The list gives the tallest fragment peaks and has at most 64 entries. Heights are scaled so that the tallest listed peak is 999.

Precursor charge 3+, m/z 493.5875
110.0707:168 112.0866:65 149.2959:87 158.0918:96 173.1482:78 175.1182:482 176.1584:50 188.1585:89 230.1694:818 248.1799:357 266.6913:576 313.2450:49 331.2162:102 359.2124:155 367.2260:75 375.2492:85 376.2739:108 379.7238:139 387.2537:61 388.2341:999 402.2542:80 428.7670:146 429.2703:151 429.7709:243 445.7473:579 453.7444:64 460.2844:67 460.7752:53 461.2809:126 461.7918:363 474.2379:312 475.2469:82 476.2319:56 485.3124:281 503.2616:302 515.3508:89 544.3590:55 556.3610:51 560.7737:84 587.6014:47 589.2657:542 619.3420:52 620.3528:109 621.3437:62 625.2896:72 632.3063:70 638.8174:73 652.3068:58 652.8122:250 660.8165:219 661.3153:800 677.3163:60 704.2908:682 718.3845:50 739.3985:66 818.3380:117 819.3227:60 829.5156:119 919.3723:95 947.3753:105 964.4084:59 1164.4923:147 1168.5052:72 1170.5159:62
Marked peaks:
175.1182: y1 +R
266.6913: y2 2+ +K[TMT6plex]
331.2162: y3 2+ +E
388.2341: y4 2+ +N
445.7473: y5 2+ +D
503.2616: y6 2+ +D
560.7737: y7 2+ +D
359.2124: b1 +[TMT6plex]-E
474.2379: b2 +D
589.2657: b3 +D
704.2908: b4 +D
818.3380: b5 +N
947.3753: b6 +E
158.0918: y1-NH3
515.3508: y2-NH3
379.7238: y4-NH3 2+
112.0866: imm R-NH3
230.1694: intact tag
Peptide candidates:
1. [TMT6plex]-EDDDNEK[TMT6plex]R, 0.99
Elemental formula: C54[13C]8H101N15[15N]2O24 | Error: -0.5 ppm | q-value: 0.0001 | Order not shown by the fragments: none

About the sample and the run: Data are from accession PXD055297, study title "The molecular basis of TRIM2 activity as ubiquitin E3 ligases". Organisms in this study: Homo sapiens and Mus musculus. Digestion protease: trypsin. Ions fragmented via HCD.